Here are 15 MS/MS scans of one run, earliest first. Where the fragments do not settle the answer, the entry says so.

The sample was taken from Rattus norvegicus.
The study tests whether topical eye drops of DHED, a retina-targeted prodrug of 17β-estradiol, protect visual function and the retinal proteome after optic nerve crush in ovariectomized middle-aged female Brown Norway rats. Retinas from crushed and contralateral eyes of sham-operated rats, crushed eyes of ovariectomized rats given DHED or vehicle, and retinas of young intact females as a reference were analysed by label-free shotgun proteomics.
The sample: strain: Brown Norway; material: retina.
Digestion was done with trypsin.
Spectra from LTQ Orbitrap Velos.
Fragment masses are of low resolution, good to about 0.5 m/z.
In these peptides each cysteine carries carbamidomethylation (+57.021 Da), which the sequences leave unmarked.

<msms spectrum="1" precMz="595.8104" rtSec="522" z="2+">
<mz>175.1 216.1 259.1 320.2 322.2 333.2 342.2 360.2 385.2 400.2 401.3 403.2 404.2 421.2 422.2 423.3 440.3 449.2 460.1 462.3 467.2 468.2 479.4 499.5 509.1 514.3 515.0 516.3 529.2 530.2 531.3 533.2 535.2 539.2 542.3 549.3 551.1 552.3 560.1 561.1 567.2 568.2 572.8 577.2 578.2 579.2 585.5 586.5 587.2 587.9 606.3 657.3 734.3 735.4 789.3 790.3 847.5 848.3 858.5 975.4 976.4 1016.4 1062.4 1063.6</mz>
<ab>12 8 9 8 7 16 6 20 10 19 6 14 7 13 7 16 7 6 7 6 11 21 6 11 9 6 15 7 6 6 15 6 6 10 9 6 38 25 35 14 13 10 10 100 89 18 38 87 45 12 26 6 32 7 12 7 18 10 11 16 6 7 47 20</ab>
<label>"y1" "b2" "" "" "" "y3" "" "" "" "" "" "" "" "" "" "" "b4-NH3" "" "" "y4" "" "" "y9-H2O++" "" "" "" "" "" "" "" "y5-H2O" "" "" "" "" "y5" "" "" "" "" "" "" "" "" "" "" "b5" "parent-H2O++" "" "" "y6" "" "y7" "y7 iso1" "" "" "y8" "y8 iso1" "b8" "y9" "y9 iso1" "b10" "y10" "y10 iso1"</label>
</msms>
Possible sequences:
- KSQLQGSESAR, high, 99%
PTMs: none
Elemental formula: C47H83N17O19
Share of listed intensity explained: 36%
Backbone bonds with an ion: 9 of 10

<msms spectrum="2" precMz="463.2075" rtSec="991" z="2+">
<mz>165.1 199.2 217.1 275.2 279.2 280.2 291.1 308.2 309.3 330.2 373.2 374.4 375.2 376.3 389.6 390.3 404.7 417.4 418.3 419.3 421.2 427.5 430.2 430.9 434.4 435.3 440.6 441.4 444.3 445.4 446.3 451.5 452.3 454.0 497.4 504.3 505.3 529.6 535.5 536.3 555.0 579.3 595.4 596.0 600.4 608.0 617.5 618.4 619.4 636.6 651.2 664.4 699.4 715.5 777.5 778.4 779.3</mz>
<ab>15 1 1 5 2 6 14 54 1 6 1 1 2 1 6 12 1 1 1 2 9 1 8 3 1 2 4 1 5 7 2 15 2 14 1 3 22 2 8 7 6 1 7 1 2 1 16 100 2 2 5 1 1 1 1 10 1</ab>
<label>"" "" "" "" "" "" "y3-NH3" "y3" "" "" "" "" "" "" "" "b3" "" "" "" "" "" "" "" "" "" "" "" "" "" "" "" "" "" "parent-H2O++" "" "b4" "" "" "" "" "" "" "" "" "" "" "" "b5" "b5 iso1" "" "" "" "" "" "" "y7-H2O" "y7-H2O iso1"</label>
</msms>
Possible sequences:
- EFLNNMSA, low, 60%
- something unlisted, low, 40%

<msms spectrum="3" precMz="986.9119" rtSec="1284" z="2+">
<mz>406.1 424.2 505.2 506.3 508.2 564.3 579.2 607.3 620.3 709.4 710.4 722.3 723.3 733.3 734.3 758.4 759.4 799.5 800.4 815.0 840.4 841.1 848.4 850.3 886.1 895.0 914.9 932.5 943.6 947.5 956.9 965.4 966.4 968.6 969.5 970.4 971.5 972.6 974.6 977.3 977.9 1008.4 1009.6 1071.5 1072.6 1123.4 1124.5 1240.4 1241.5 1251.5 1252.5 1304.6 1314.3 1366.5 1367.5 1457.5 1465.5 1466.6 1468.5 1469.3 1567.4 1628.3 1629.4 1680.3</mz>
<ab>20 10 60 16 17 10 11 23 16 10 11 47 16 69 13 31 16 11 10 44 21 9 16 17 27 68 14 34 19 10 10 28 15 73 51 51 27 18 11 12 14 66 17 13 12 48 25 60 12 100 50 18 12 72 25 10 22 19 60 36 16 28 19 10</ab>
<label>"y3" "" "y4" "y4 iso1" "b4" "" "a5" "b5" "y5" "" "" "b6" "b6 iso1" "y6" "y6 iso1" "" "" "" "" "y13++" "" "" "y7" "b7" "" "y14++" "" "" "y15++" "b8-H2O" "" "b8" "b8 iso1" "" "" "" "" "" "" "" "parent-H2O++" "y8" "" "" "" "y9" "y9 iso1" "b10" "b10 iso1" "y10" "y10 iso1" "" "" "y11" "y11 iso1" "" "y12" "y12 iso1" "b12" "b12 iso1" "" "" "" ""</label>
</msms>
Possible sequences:
- SPCYVDKDCDLDVACR, high, 99%
PTMs: only the fixed ones
Elemental formula: C79H125N23O30S3
Share of listed intensity explained: 64%
Backbone bonds with an ion: 13 of 15

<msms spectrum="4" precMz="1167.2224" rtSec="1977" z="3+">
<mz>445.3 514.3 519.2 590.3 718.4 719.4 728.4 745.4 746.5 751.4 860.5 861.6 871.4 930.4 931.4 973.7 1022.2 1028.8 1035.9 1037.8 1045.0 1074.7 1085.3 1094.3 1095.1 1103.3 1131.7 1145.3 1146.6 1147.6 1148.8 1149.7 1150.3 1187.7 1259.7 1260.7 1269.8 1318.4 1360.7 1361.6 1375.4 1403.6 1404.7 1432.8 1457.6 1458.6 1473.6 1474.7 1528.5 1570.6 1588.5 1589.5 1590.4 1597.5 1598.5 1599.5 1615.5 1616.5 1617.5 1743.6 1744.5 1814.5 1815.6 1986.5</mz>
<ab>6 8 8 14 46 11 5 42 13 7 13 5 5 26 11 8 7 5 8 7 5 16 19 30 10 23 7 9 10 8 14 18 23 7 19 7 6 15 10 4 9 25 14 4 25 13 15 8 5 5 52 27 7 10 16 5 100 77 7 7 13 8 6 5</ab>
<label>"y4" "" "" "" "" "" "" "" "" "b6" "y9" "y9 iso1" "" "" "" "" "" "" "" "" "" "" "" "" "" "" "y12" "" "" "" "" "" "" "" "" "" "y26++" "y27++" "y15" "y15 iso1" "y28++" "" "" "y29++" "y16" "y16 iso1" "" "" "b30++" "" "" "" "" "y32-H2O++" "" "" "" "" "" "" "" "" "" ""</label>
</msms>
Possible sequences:
- KCFSIDNPGYEPEVVAVHPGGDTVAVGGSDGNVR, fairly high, 90%
PTMs: only the fixed ones
Elemental formula: C150H231N43O52S
Share of listed intensity explained: 14%
Backbone bonds with an ion: 9 of 33

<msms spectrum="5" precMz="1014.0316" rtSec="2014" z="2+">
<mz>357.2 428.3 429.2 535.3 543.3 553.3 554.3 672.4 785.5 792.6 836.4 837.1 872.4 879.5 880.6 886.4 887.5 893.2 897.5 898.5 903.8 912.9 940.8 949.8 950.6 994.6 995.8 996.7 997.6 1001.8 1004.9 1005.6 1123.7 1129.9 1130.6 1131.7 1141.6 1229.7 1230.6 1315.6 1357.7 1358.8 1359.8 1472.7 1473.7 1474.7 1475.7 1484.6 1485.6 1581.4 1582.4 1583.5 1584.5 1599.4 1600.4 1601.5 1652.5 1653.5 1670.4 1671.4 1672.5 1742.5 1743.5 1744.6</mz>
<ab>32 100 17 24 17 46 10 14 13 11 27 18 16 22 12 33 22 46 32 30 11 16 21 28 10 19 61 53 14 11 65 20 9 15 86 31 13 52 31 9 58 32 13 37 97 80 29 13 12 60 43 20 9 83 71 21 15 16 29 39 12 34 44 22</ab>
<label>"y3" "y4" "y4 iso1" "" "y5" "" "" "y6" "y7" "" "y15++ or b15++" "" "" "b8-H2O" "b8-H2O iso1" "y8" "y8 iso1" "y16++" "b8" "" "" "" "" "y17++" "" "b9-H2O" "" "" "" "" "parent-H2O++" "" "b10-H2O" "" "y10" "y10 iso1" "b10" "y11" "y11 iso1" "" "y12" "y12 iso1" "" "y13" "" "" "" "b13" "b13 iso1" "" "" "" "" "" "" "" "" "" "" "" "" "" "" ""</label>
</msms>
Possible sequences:
- EIIAQDKVDETLEDAPLK, high, 99%
PTMs: none
Elemental formula: C88H147N21O33
Share of listed intensity explained: 44%
Backbone bonds with an ion: 12 of 17

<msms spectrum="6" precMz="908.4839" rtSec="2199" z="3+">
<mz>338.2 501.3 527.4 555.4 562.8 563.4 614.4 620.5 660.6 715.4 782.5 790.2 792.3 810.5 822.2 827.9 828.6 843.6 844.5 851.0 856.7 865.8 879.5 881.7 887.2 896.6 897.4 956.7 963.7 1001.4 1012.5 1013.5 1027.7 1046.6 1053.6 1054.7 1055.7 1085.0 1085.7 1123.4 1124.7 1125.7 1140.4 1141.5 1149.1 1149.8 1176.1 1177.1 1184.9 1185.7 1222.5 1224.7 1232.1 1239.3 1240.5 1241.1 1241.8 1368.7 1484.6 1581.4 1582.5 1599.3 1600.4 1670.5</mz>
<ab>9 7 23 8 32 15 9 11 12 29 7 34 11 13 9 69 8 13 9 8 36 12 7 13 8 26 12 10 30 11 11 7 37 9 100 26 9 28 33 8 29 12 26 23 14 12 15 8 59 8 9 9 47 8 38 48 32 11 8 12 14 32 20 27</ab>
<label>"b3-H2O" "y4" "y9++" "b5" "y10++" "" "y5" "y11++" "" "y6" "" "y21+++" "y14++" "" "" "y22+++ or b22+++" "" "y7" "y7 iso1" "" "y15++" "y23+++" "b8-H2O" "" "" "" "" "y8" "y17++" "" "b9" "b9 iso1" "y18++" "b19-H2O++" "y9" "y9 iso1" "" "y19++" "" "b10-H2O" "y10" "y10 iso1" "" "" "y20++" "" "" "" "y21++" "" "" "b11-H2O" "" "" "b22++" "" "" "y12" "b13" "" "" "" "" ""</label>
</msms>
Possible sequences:
- EIIAQDKVDETLEDAPLKTLQEPK, high, 99%
PTMs: none
Elemental formula: C119H199N29O43
Share of listed intensity explained: 59%
Backbone bonds with an ion: 18 of 23

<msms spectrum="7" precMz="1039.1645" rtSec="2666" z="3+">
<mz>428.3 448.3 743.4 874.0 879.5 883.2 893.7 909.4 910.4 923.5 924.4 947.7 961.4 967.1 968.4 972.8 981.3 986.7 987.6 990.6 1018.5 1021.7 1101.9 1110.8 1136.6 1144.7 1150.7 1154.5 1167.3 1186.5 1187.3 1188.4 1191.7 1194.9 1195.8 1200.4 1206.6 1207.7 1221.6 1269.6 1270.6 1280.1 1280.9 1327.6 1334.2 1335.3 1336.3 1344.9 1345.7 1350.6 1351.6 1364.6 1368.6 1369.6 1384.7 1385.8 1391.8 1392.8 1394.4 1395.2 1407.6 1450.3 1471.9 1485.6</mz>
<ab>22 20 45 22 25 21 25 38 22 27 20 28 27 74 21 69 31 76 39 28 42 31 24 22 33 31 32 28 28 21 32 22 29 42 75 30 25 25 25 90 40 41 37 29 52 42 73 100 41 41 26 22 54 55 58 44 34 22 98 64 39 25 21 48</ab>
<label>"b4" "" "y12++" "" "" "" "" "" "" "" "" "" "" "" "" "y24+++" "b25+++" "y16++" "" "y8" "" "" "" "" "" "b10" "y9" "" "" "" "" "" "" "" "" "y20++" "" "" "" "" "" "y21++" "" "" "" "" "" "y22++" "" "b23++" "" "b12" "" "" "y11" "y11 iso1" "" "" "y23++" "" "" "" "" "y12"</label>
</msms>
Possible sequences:
- SLKVECGAWIGYEHTSFCGQQFILER, fairly high, 90%
PTMs: only the fixed ones
Elemental formula: C139H207N37O41S2
Share of listed intensity explained: 33%
Backbone bonds with an ion: 13 of 25

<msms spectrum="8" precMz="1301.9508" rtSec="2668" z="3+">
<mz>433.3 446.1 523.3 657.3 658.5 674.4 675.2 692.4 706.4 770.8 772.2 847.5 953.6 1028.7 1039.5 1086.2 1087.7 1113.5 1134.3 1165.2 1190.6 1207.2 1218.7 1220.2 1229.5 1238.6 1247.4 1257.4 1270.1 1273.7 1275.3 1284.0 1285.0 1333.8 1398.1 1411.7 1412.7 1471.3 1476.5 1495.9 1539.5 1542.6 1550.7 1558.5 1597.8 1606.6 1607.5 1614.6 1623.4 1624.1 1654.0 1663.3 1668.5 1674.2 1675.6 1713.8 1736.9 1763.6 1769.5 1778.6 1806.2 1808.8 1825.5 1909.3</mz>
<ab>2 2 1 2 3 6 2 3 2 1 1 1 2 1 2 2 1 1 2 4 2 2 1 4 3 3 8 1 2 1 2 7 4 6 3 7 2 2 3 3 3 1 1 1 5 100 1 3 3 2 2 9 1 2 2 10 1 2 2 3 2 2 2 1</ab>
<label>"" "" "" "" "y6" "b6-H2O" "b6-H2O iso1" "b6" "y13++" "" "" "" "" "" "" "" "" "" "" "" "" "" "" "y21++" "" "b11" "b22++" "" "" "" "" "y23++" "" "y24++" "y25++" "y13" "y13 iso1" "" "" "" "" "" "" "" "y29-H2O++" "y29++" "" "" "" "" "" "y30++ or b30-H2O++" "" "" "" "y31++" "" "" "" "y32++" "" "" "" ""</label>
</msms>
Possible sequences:
- GYQETLPSYAQVGAQEVEREEQPVEEAVEPEVGEK, fairly high, 90%
PTMs: none
Elemental formula: C168H259N43O64
Share of listed intensity explained: 68%
Backbone bonds with an ion: 9 of 34

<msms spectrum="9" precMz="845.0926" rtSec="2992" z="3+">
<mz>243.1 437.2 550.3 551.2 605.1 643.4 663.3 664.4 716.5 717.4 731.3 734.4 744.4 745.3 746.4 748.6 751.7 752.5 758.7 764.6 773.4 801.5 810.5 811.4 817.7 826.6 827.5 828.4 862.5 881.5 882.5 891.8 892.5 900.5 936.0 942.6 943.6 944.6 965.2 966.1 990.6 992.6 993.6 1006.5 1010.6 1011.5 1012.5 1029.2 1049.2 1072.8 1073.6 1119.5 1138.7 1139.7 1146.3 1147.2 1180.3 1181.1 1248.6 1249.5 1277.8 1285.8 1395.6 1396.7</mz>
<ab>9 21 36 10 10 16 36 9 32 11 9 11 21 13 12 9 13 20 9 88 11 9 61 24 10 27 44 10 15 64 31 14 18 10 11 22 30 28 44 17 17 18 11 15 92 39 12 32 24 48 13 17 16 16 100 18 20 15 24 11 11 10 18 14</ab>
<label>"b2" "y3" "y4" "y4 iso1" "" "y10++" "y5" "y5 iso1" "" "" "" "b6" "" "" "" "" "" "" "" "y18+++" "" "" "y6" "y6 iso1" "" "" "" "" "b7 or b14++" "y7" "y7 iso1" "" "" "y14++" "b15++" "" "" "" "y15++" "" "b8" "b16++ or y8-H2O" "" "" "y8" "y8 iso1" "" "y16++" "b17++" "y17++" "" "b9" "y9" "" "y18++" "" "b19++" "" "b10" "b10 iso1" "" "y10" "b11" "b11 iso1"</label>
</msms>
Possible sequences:
- IEFSKEQQEEFKEAFLLFDR, high, 99%
PTMs: none
Elemental formula: C117H173N27O36
Share of listed intensity explained: 66%
Backbone bonds with an ion: 16 of 19

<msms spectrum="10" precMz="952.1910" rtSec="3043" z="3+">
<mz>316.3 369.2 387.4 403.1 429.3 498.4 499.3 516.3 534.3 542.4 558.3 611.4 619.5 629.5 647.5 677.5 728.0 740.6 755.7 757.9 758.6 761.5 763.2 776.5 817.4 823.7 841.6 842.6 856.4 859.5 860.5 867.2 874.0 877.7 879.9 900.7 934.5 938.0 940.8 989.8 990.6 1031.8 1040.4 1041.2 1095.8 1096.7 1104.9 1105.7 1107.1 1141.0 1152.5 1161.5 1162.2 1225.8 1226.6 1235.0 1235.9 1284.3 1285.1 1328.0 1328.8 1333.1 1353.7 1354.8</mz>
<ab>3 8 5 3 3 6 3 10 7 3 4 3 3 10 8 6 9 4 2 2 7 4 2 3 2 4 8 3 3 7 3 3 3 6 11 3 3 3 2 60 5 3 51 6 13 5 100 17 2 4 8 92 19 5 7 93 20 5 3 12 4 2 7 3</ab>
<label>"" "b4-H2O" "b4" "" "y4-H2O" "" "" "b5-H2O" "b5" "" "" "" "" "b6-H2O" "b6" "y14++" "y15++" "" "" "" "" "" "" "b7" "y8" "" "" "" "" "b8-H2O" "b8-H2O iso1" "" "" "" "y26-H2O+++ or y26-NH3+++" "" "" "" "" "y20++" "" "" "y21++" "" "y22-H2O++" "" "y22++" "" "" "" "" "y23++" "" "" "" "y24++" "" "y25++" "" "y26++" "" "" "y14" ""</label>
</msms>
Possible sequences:
- LSSVFIETPISLITPSHGASLSLGSNVK, fairly high, 90%
PTMs: none
Elemental formula: C128H212N32O41
Share of listed intensity explained: 72%
Backbone bonds with an ion: 10 of 27

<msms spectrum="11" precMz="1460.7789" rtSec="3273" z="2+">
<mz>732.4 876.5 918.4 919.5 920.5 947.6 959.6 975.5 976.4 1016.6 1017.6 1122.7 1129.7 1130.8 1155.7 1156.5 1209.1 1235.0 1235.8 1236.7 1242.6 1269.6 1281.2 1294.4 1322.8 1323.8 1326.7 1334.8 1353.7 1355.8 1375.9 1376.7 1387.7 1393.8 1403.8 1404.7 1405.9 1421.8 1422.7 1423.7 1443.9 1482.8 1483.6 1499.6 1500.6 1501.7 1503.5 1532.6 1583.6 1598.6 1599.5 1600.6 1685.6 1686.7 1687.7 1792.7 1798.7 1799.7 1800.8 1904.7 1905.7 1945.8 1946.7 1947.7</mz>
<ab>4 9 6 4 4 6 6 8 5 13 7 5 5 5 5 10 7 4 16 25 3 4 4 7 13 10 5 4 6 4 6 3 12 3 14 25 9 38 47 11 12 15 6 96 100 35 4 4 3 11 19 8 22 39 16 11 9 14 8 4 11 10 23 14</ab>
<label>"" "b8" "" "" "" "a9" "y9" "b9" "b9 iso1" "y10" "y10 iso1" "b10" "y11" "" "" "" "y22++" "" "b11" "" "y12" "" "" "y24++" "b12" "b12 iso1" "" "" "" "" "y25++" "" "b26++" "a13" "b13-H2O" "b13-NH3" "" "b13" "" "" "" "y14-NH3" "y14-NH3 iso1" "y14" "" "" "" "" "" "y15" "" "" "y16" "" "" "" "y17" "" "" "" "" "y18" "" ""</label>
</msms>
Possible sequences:
- GLYGIKEDVFLSVPCILGQNGISDVVK, high, 99%
PTMs: only the fixed ones
Elemental formula: C132H214N32O40S
Share of listed intensity explained: 44%
Backbone bonds with an ion: 14 of 26

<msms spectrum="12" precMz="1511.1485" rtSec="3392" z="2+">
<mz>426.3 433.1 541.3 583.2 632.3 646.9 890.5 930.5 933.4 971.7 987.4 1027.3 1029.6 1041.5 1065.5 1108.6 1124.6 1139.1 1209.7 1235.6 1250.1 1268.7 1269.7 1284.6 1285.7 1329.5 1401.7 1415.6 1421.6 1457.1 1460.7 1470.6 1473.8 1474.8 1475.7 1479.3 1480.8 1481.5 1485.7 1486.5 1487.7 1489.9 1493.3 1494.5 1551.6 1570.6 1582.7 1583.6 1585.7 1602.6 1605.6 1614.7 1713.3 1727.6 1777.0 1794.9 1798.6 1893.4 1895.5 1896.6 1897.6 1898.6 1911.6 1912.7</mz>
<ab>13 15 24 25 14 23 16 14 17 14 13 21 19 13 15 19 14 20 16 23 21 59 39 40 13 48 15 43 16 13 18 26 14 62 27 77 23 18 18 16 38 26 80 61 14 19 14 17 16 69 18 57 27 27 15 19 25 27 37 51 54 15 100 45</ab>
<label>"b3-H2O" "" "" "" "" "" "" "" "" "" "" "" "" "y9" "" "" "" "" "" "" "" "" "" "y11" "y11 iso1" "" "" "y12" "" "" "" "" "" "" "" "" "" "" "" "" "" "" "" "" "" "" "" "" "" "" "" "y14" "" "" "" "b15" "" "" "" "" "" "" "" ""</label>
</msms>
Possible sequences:
- QWEICDDYPSLQAMGWFNNEVGSM(ox)K, fairly high, 85%
- something unlisted, very low, 15%
PTMs: oxidation on M24
Elemental formula: C132H189N33O43S3
Share of listed intensity explained: 11%
Backbone bonds with an ion: 5 of 24

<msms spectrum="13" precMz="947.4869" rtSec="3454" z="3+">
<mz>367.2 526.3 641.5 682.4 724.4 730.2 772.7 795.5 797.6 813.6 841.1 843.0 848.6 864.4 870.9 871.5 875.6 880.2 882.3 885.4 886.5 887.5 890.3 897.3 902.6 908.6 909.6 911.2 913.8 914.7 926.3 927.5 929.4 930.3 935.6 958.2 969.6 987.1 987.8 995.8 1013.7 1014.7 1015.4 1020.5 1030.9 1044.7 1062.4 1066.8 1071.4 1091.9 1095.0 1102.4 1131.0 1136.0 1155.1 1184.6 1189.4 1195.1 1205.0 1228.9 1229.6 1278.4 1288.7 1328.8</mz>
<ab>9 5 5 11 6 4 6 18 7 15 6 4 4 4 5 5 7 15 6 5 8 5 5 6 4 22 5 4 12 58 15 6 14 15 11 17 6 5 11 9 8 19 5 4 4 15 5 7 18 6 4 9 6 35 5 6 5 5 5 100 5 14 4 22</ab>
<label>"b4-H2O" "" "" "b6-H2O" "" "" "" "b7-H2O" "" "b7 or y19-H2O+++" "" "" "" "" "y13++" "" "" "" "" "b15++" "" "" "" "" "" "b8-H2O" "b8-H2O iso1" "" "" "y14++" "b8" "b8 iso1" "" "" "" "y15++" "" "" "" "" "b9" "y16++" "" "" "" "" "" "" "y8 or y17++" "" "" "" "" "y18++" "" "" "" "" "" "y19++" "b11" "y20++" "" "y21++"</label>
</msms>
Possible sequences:
- ALTVWELISSEYFTEEQRQELLR, high, 99%
PTMs: none
Elemental formula: C128H198N32O41
Share of listed intensity explained: 58%
Backbone bonds with an ion: 10 of 22

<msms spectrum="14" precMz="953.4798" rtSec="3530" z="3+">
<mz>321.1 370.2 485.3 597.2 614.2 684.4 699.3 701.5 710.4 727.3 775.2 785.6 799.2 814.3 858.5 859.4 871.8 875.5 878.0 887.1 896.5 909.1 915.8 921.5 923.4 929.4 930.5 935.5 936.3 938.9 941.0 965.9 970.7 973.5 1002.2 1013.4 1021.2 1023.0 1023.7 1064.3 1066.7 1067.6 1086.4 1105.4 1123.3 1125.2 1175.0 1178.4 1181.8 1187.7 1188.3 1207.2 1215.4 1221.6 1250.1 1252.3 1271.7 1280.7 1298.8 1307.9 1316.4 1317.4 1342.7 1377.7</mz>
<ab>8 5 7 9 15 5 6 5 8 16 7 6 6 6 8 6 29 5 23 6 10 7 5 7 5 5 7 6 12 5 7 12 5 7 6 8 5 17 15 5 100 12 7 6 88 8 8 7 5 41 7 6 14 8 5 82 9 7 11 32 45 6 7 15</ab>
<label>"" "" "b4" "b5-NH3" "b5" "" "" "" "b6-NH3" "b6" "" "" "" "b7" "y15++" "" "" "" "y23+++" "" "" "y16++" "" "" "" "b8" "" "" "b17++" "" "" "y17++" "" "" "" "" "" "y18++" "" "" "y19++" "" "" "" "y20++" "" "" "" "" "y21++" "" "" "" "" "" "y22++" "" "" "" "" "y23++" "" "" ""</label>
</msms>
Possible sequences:
- NLQEEISDLTEQIAETGKNLQEVEK, fairly high, 90%
PTMs: none
Elemental formula: C120H200N32O48
Share of listed intensity explained: 57%
Backbone bonds with an ion: 10 of 24

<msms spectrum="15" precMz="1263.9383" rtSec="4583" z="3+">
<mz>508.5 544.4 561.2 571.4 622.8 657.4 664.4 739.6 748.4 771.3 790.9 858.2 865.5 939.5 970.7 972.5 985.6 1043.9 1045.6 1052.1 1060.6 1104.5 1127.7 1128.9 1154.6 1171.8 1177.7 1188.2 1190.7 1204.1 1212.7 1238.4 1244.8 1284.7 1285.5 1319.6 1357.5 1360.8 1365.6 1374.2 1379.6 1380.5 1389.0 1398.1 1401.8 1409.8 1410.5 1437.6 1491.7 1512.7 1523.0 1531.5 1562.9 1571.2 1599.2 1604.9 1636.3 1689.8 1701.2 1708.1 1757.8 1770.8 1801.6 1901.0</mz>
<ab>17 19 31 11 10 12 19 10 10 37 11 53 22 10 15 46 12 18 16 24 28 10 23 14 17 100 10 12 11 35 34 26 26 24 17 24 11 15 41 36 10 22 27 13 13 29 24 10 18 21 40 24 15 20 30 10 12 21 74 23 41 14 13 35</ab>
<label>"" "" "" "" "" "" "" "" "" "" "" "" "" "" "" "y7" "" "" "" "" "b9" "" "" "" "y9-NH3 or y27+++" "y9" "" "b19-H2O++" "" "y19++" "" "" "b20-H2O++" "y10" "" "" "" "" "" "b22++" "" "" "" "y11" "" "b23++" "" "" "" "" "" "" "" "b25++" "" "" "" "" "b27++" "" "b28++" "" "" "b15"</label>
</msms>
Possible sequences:
- VVMLFNIENWHCEEVTFDEILQAYCFILEK, fairly high, 90%
PTMs: only the fixed ones
Elemental formula: C174H257N39O50S3
Share of listed intensity explained: 36%
Backbone bonds with an ion: 11 of 29